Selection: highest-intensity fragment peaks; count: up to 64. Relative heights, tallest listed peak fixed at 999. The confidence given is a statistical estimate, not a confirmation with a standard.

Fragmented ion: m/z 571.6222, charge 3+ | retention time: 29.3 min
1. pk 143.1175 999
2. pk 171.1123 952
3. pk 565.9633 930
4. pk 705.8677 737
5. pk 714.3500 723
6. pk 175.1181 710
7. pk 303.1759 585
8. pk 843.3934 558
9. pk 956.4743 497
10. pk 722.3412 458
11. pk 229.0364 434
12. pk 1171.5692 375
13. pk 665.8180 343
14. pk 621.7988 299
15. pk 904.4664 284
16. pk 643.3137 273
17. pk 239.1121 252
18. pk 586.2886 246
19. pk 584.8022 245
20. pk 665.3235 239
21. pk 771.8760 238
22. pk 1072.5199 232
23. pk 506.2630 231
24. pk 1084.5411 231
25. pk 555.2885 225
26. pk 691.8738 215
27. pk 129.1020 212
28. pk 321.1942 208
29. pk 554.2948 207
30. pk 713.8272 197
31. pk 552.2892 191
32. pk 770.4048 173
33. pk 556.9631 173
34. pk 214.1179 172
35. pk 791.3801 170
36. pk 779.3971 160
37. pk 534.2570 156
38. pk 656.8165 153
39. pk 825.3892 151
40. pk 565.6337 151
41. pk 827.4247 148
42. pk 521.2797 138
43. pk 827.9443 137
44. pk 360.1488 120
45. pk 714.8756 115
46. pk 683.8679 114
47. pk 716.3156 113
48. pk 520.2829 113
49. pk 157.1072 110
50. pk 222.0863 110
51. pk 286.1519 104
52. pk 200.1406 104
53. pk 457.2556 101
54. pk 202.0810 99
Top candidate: VAVNSASQLEAHNSGTK (0.99)
Elemental formula: C70H117N23O27
Calculated monoisotopic mass: 1711.8489 Da
Mass error: -2.4 ppm
Share of listed intensity explained: 49%
Bond coverage: 11 of 16
Source protein: Zinc finger protein 385D (ZNF385D, Q9H6B1)
Protein positions: 211-227
Observed mass: 1711.845 Da
Residues the ladder does not order: V1-A2, N13-K17
Identified fragments:
1. pk 143.1175 999 [a2]
2. pk 171.1123 952 [b2]
3. pk 565.9633 930 [?]
4. pk 705.8677 737 [?]
5. pk 714.3500 723 [y7]
6. pk 175.1181 710 [?]
7. pk 303.1759 585 [?]
8. pk 843.3934 558 [y8]
9. pk 956.4743 497 [y9]
10. pk 722.3412 458 [y14++]
11. pk 229.0364 434 [?]
12. pk 1171.5692 375 [y11]
13. pk 665.8180 343 [?]
14. pk 621.7988 299 [y12++]
15. pk 904.4664 284 [?]
16. pk 643.3137 273 [y6]
17. pk 239.1121 252 [?]
18. pk 586.2886 246 [y11++]
19. pk 584.8022 245 [?]
20. pk 665.3235 239 [y13++]
21. pk 771.8760 238 [y15++]
22. pk 1072.5199 232 [?]
23. pk 506.2630 231 [y5]
24. pk 1084.5411 231 [y10]
25. pk 555.2885 225 [?]
26. pk 691.8738 215 [?]
27. pk 129.1020 212 [y1-H2O]
28. pk 321.1942 208 [?]
29. pk 554.2948 207 [?]
30. pk 713.8272 197 [y14-NH3++]
31. pk 552.2892 191 [?]
32. pk 770.4048 173 [?]
33. pk 556.9631 173 [?]
34. pk 214.1179 172 [VN internal]
35. pk 791.3801 170 [?]
36. pk 779.3971 160 [?]
37. pk 534.2570 156 [y10-NH3++]
38. pk 656.8165 153 [y13-NH3++]
39. pk 825.3892 151 [y8-H2O]
40. pk 565.6337 151 [?]
41. pk 827.4247 148 [?]
42. pk 521.2797 138 [?]
43. pk 827.9443 137 [?]
44. pk 360.1488 120 [NSAS internal]
45. pk 714.8756 115 [?]
46. pk 683.8679 114 [?]
47. pk 716.3156 113 [?]
48. pk 520.2829 113 [?]
49. pk 157.1072 110 [?]
50. pk 222.0863 110 [?]
51. pk 286.1519 104 [?]
52. pk 200.1406 104 [?]
53. pk 457.2556 101 [?]
54. pk 202.0810 99 [NS internal]

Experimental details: Sample origin: Homo sapiens. Sample conditions: material: frontal cortex; clinical group: Alzheimer's disease. The protease here was trypsin. Mass spectrometer Orbitrap Eclipse, fragmentation HCD.